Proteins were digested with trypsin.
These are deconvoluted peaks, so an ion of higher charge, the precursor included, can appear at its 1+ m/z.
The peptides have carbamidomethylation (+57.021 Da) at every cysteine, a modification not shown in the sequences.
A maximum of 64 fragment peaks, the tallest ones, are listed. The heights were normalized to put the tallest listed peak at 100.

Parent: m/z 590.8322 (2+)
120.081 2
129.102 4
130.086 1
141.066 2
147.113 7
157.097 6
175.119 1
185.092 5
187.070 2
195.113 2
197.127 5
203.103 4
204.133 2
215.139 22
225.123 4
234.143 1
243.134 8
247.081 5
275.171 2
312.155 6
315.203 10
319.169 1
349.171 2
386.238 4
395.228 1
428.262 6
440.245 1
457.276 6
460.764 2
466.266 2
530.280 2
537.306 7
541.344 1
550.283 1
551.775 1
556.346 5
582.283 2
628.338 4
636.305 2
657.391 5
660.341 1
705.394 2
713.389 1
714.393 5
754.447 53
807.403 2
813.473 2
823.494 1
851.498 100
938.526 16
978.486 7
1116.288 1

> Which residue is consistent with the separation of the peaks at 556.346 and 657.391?
Spacing 101.045 -> threonine (T), residue mass 101.048.

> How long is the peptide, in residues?
Its length is 12 residues.

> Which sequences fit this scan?
ELSPPTVAAPAK
Conf.: secure, 99%

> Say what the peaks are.
851.498 -> y9 | 754.447 -> y8 | 215.139 -> a2 | 938.526 -> y10 | 315.203 -> y3 | 243.134 -> b2 | 537.306 -> internal-PPTVAA | 147.113 -> y1 | 157.097 -> internal-SP-CO | 312.155 -> b3-H2O | 457.276 -> y5 | 185.092 -> internal-SP | 657.391 -> y7 | 556.346 -> y6 | 225.123 -> b2-H2O | 129.102 -> y1-H2O | 386.238 -> y4 | 466.266 -> internal-PPTVA | 460.764 -> y10-H2O²⁺ | 195.113 -> internal-PP | 395.228 -> internal-LSPP | 130.086 -> y1-NH3

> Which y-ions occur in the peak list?
y1, y3, y4, y5, y6, y7, y8, y9 and y10.

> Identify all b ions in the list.
b2.

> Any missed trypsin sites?
Zero missed sites.